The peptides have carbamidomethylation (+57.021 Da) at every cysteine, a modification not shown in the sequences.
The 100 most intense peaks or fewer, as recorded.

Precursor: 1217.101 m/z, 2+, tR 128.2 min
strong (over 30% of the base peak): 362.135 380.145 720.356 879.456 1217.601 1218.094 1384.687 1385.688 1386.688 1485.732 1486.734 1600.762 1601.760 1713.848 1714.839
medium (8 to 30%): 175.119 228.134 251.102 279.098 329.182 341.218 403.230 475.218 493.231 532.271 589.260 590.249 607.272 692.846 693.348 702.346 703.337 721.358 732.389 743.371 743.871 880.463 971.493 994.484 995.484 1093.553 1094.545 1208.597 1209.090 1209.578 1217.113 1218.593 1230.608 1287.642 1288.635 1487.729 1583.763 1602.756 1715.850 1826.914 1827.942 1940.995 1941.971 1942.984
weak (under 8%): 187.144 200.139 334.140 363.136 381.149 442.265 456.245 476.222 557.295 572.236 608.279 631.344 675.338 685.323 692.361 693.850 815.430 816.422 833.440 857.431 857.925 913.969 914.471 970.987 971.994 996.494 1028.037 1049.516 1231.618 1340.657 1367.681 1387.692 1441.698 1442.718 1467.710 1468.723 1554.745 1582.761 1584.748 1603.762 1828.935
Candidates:
1. DYTINLIDTPGHVDFTVEVER - 0.99
PTMs: none
Molecular formula: C108H165N27O37
Matched intensity: 83%
Bonds covered: 18 of 20
Order not fixed by the main ion series: D1-Y2, V19-E20
Explained peaks:
- 175.119: y1
- 200.139: internal IN-28
- 228.134: internal IN
- 251.102: a2
- 279.098: b2
- 329.182: internal TIN
- 341.218: internal INL
- 362.135: b3-18
- 363.136: b3-18 13C
- 380.145: b3
- 381.149: b3 13C
- 403.230: y3
- 442.265: internal TINL
- 456.245: internal NLID
- 475.218: b4-18
- 476.222: b4-18 13C
- 493.231: b4
- 532.271: y4
- 589.260: b5-18
- 590.249: b5-17
- 607.272: b5
- 608.279: b5 13C
- 631.344: y5
- 692.361: a6
- 692.846: y12^2
- 693.348: y12^2 13C
- 693.850: y12^2 13C2
- 702.346: b6-18
- 720.356: b6
- 721.358: b6 13C
- 732.389: y6
- 743.371: y13^2
- 743.871: y13^2 13C
- 815.430: b7-18
- 816.422: b7-17
- 833.440: b7
- 857.431: y15^2
- 857.925: y15^2 13C
- 879.456: y7
- 880.463: y7 13C
- 913.969: y16^2
- 914.471: y16^2 13C
- 970.987: y17^2
- 971.493: y17^2 13C
- 971.994: y17^2 13C2
- 994.484: y8
- 995.484: y8 13C
- 996.494: y8 13C2
- 1049.516: b9
- 1093.553: y9
- 1208.597: precursor-17^2
- 1209.090: precursor-17^2 13C
- 1230.608: y10
- 1231.618: y10 13C
- 1287.642: y11
- 1288.635: y11 13C
- 1340.657: b12
- 1384.687: y12
- 1385.688: y12 13C
- 1386.688: y12 13C2
- 1387.692: y12 13C3
- 1467.710: y13-18
- 1468.723: y13-18 13C
- 1485.732: y13
- 1486.734: y13 13C
- 1487.729: y13 13C2
- 1554.745: b14
- 1582.761: y14-18
- 1583.763: y14-18 13C
- 1600.762: y14
- 1601.760: y14 13C
- 1602.756: y14 13C2
- 1603.762: y14 13C3
- 1713.848: y15
- 1714.839: y15 13C
- 1715.850: y15 13C2
- 1826.914: y16

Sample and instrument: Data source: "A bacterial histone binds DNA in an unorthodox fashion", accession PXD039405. Sample details: organism: Bdellovibrio bacteriovorus; material: cells; extract: whole cell extract; method: Q Exactive, HCD, 120 min gradient. The proteins underwent trypsin digestion. Frag. method: HCD.